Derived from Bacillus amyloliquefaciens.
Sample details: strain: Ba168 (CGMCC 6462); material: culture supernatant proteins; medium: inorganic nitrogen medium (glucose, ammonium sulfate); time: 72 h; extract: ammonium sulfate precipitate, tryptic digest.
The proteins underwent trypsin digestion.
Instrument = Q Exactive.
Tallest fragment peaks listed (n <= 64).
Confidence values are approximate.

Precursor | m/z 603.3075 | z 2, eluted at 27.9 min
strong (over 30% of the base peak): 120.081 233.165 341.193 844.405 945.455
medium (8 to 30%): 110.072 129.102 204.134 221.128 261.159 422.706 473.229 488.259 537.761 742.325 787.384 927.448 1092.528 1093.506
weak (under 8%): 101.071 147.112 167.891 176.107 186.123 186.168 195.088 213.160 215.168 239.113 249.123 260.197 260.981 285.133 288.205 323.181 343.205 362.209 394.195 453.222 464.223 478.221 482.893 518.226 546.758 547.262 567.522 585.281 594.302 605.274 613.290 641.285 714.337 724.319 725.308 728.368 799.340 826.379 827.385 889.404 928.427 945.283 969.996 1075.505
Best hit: IFTGGQNFHGK
Posterior probability: 99%
Mods: none
Calculated monoisotopic mass: 1204.5989 Da
Matched intensity: 83%
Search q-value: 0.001
From protein: Peptidase T (pepT, A0AAP7N6T4)
Species: Bacillus amyloliquefaciens
Peak assignments: Imm-Q (101.071), Imm-H (110.072), Imm-F (120.081), y1-H2O (129.102), y1 (147.112), y2-H2O (186.123), internal HG (195.088), y2 (204.134), internal FT-CO (221.128), a2 (233.165), internal FT (249.123), b2 (261.159), internal FH (285.133), y3-H2O (323.181), y3 (341.193), b3 (362.209), y7++ (394.195), y8++ (422.706), y9-H2O++ (464.223), y9++ (473.229), y4 (488.259), y10-H2O++ (537.761), y10++ (546.758), y10++ 13C (547.262), y5-NH3 (585.281), parent-H2O++ (594.302), y7 (787.384), y8-NH3 (827.385), y8 (844.405), y9-H2O (927.448), y9-NH3 (928.427), y9 (945.455), y10-NH3 (1075.505), y10 (1092.528)